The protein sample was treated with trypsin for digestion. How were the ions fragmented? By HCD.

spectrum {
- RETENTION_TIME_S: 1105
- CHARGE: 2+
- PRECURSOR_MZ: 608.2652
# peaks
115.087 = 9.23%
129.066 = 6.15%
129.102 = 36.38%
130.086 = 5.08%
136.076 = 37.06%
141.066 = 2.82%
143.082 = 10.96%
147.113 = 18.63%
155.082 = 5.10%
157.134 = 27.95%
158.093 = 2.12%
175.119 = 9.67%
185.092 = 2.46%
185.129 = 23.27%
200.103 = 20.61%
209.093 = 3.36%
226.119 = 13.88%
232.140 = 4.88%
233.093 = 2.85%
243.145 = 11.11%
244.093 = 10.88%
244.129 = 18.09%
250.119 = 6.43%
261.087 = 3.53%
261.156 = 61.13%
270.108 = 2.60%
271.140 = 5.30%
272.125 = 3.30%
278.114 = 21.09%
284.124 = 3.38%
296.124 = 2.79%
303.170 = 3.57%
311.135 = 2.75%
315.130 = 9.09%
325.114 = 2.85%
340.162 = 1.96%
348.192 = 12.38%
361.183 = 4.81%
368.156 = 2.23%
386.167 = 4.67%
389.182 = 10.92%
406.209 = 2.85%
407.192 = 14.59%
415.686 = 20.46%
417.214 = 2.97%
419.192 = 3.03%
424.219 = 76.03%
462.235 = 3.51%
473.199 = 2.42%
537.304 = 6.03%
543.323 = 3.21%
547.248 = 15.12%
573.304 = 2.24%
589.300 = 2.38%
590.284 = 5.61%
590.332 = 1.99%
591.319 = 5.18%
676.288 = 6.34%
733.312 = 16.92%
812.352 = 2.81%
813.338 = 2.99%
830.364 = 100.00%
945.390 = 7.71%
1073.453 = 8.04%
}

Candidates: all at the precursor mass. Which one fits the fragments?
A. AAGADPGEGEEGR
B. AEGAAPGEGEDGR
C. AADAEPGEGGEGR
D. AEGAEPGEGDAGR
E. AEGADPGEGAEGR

A
b and y ions matched to peaks: 15 for A, 2 for B, 5 for C, 2 for D and 3 for E.

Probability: 0.99
Peaks accounted for:
a_2 115.087
b_2 143.082
y_1-NH3 158.093
y_1 175.119
b_3 200.103
y_2 232.140
a_4 243.145
int GAD 244.093
int DPG 270.108
b_4 271.140
int ADP 284.124
int AGAD 315.130
y_3 361.183
b_5-H2O 368.156
b_5 386.167
y_8(2+) 415.686
y_9(2+) 473.199
y_5 547.248
y_6 676.288
y_7 733.312
y_8-H2O 812.352
y_8-NH3 813.338
y_8 830.364
y_9 945.390
y_11 1073.453